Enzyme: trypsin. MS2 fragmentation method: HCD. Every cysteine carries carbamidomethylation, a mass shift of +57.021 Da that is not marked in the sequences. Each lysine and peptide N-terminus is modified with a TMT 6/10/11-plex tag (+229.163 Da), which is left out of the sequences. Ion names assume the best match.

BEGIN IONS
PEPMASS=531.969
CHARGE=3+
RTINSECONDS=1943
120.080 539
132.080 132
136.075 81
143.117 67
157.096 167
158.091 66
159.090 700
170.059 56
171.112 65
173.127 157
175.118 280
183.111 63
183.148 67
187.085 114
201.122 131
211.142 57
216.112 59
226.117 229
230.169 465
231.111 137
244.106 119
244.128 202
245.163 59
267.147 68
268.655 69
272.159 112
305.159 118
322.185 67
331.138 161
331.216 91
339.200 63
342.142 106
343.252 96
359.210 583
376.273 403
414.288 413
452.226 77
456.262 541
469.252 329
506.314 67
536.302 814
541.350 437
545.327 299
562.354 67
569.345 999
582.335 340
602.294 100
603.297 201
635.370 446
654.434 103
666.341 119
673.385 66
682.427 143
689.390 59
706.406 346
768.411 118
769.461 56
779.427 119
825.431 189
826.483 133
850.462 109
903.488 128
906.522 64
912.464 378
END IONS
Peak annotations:
mz,ion
175.118,y1+ +R
322.185,y2+ +F
469.252,y3+ +F
582.335,y4+ +L
768.411,y5+ +W
825.431,y6+ +G
912.464,y7+ +S
359.210,b1+ +E
456.262,b2+ +P
569.345,b3+ +L
682.427,b4+ +I
769.461,b5+ +S
826.483,b6+ +G
158.091,y1-NH3+
305.159,y2-NH3+
452.226,y3-NH3+
331.216,a1+
541.350,a3+
654.434,a4+
173.127,IS-CO internal
183.111,IS-H2O internal
183.148,PL-CO internal
201.122,IS internal
211.142,PL internal
216.112,GW-CO internal
244.106,GW internal
331.138,SGW internal
120.080,immonium F
159.090,immonium W
230.169,whole tag
Best match: EPLISGWLFFR - confident
Modifications: only the fixed ones; Chemical formula: C76[13C]4H117N16[15N]O17; Monoisotopic mass: 1592.8918 Da; Explained intensity: 57%; Cleavages seen: 10 of 10; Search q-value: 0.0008; Order not fixed by the main ion series: none